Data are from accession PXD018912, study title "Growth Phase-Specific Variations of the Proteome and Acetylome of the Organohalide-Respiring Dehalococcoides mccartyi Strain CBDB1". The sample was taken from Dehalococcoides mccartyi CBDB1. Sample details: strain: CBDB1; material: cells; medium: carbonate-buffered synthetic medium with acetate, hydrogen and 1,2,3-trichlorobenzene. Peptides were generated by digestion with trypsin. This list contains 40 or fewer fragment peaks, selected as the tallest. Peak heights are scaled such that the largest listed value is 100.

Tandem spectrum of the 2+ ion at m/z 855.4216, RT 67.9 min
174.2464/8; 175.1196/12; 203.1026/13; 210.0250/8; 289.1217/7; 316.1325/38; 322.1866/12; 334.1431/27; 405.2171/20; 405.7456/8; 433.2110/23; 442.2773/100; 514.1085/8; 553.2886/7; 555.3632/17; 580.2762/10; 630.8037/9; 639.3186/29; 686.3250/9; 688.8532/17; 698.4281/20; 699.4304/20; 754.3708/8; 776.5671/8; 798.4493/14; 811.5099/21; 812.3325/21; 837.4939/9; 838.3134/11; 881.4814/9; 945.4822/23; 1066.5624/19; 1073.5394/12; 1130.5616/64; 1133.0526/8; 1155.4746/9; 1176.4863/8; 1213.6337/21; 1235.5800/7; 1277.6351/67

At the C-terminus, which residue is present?
Arginine, written R.

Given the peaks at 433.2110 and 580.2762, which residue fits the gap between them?
Observed 147.0652, residue mass 147.0684, matched to phenylalanine (F).

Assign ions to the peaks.
y1: 175.1196
b2: 203.1026
b3-18: 316.1325
b3: 334.1431
a4: 405.2171
b4: 433.2110
y4: 442.2773
y5: 555.3632
b5: 580.2762
y11-17^2+: 630.8037
y11^2+: 639.3186
y12^2+: 688.8532
y13^2+: 754.3708
y7: 798.4493
y8-64: 881.4814
y8: 945.4822
y10-64: 1066.5624
y9: 1073.5394
y10: 1130.5616
b10: 1155.4746
y11-64: 1213.6337
y11: 1277.6351

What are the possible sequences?
TTMVFGQM(+15.99)NELPAVR
Match confidence: secure

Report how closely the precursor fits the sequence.
Expected m/z 855.4211; deviation +0.6 ppm.

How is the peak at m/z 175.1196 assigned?
The signal at m/z 175.1196 corresponds to y1, namely the last residue (R), charge 1+.

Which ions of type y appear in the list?
y1, y4, y5, y7, y8, y9, y10, y11, y12 and y13.